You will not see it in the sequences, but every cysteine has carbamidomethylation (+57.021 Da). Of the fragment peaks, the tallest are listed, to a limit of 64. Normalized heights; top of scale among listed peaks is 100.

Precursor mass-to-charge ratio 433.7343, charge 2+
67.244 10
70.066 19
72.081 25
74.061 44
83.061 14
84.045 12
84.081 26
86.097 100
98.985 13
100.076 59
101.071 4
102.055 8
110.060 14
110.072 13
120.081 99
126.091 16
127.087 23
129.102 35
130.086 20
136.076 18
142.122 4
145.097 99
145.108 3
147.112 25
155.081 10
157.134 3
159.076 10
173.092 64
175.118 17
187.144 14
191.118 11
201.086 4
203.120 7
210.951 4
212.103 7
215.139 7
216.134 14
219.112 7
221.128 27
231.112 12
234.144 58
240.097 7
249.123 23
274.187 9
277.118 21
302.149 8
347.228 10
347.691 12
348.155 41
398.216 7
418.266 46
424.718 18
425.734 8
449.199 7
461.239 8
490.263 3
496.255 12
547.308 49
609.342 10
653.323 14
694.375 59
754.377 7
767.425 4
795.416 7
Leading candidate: ATFEAISK - 0.99
Modified residues: none
Formula: C39H63N9O13
Theoretical neutral mass: 865.4545 Da
Intensity explained: 70%
Bonds covered: 7 of 7
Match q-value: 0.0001
Order taken from the database: none
Matched peaks:
74.061,immonium T
84.045,immonium E-H2O
84.081,immonium K-NH3
86.097,immonium L/I
102.055,immonium E
120.081,immonium F
129.102,y1-H2O
130.086,y1-NH3
145.097,a2
147.112,y1
155.081,b2-H2O
173.092,b2
201.086,int EA
216.134,y2-H2O
221.128,int TF-CO
231.112,int TF-H2O
234.144,y2
249.123,int TF
277.118,int FE
302.149,b3-H2O
347.228,y3
347.691,y6++
348.155,int FEA
398.216,y7++
418.266,y4
449.199,b4
461.239,int FEAI
547.308,y5
694.375,y6
795.416,y7

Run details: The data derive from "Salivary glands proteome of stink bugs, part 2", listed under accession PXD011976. The sample was prepared from Nezara viridula. Salivary gland proteomes of two phytophagous stink bugs, the invasive brown marmorated stink bug and the native southern green stink bug, were characterised by LC-MS/MS to compare salivary protein functions relevant to plant-insect interactions. This part of the dataset holds the southern green stink bug sample. The sample: material: salivary glands; sex and stage: mature female; extract: soluble protein extract, trypsin digest. The enzyme used for digestion was trypsin. Measured on Q Exactive Plus.